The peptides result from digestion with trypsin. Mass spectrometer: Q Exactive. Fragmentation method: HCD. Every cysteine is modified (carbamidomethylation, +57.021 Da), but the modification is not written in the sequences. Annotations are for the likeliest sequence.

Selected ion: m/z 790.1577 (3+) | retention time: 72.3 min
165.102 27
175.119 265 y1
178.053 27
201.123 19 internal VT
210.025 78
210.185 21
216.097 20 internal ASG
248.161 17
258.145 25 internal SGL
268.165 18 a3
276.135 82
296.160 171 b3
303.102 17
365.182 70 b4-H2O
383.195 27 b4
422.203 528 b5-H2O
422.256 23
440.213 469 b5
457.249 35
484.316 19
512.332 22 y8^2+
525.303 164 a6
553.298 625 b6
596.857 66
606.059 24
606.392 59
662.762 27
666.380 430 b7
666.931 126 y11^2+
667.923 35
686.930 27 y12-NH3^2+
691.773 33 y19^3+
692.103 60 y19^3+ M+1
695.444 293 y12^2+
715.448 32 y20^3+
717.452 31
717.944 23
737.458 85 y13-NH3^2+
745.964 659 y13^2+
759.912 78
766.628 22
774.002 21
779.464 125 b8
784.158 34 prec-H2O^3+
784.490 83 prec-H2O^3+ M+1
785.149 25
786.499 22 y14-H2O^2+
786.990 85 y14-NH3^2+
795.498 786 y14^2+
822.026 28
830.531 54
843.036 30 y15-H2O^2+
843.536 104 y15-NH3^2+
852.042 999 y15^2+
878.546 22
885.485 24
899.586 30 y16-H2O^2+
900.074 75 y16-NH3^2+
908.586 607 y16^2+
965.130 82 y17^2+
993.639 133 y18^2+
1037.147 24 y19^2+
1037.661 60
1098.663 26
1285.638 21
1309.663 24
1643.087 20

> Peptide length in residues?
Residues: 22.

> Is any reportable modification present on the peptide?
Yes. To be listed: cyclisation to pyroglutamate on the N-terminus.

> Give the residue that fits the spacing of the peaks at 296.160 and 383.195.
Observed 87.035, residue mass 87.032, matched to serine (S).

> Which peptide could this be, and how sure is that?
[Gln->pyro-Glu]-QLASGLLLVTGPLVLNRVPLRR
Posterior probability: 0.99